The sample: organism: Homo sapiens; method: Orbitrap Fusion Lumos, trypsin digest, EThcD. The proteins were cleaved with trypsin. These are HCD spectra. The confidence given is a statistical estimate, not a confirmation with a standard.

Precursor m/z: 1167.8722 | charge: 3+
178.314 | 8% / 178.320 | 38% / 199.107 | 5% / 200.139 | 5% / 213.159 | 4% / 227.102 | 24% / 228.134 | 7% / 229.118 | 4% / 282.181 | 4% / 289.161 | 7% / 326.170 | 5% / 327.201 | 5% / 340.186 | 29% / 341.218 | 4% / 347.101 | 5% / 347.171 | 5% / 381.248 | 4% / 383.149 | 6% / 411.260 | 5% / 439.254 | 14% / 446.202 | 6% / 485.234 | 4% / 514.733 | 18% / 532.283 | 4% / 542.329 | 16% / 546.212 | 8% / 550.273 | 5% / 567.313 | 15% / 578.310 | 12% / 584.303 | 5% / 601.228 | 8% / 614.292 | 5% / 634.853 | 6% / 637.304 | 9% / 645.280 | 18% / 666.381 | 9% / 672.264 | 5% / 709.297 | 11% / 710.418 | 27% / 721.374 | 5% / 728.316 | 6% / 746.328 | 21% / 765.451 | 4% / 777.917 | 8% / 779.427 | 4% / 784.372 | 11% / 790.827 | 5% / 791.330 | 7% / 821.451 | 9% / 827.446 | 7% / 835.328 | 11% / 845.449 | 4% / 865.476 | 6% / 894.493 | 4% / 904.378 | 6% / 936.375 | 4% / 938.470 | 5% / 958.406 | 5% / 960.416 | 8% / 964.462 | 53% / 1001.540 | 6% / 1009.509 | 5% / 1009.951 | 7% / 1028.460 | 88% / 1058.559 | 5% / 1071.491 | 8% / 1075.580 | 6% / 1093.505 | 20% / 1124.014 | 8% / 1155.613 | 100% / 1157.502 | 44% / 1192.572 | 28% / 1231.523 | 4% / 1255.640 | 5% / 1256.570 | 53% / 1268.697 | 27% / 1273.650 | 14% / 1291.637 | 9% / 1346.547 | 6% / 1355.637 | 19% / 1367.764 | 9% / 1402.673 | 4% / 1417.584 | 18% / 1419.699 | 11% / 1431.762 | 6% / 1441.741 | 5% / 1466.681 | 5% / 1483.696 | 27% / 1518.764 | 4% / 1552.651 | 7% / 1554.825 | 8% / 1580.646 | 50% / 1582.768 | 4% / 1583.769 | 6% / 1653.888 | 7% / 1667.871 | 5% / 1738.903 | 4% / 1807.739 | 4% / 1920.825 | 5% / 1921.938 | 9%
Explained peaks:
289.161: y3 +GGR
550.273: y5 +NF
637.304: y6 +S
784.372: y7 +F
1028.460: y9 +PM[Oxidation]
514.733: y9 2+
1157.502: y10 +E
1256.570: y11 +V
1355.637: y12 +V
1483.696: y13 +Q
1582.768: y14 +V
1921.938: y17 +PEL
383.149: b3 +MNH
546.212: b4 +Y
645.280: b5 +V
746.328: b6 +T
958.406: b8 +PD
1071.491: b9 +L
1231.523: b10 +C[Carbamidomethyl]
1346.547: b11 +D
1417.584: b12 +A
709.297: b12 2+
1580.646: b13 +Y
790.827: b13 2+
960.416: b16 2+ +PEL
1009.951: b17 2+ +V
964.462: y9-CH4SO
1093.505: y10-CH4SO
1192.572: y11-CH4SO
1291.637: y12-CH4SO
1419.699: y13-CH4SO
1466.681: y13-NH3
1518.764: y14-CH4SO
728.316: b6-H2O
1552.651: a13
326.170: internal-PDL
327.201: internal-VQV
340.186: internal-PEL
341.218: internal-LVQ
347.101: internal-C[Carbamidomethyl]DA
439.254: internal-PELV
567.313: internal-PELVQ
601.228: internal-PDLC[Carbamidomethyl]D
666.381: internal-PELVQV
672.264: internal-PDLC[Carbamidomethyl]DA
791.330: b13 2+ M+1
1583.769: y14 M+1
Possible peptides:
* MNHYVTPDLC[Carbamidomethyl]DAYPELVQVVEPM[Oxidation]FSNFGGR | 99%
PTMs: carbamidomethylation on C10 and oxidation on M23; Chemical formula: C155H229N39O48S3; Theoretical neutral mass: 3500.5839 Da; Mass error: +3.1 ppm; Observed mass: 3500.595 Da; Residues the ladder does not order: M1-H3, P7-D8, P14-L16, P22-M23, N26-F27, G28-R30